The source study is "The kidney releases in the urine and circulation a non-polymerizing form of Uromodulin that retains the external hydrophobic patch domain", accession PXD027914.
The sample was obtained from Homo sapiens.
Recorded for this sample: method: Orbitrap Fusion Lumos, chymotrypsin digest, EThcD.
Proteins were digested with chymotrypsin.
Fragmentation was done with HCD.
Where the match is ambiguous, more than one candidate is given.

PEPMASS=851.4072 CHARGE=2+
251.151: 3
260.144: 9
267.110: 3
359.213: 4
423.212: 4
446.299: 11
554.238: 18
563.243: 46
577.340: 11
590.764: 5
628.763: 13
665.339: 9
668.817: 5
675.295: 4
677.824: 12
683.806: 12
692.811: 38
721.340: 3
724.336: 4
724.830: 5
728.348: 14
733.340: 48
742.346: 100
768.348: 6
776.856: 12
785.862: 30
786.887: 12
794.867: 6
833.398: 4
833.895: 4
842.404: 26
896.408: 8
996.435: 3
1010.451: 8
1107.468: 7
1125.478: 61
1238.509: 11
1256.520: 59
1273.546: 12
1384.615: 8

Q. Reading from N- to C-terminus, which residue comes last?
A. Leucine or isoleucine [L/I].

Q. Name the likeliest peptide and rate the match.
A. EHRLECGANDMKVSL
ID confidence: 99%

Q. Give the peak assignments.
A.
446.299,y4
577.340,y5
786.887,y14²⁺
267.110,b2
423.212,b3
665.339,b5
768.348,b6
896.408,b8
1010.451,b9
1125.478,b10
563.243,b10²⁺
1256.520,b11
628.763,b11²⁺
1384.615,b12
692.811,b12²⁺
742.346,b13²⁺
785.862,b14²⁺
1107.468,b10-H2O
554.238,b10-H2O²⁺
1238.509,b11-H2O
683.806,b12-H2O²⁺
733.340,b13-H2O²⁺
776.856,b14-H2O²⁺
842.404,p-H2O²⁺
260.144,internal MK
359.213,internal MKV

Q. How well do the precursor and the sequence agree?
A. The m/z calculates to 851.4060, so the error is +1.4 ppm.

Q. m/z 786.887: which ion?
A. The peak at m/z 786.887 belongs to y14²⁺, i.e. the last 14 residues (HRLECGANDMKVSL), charge 2+.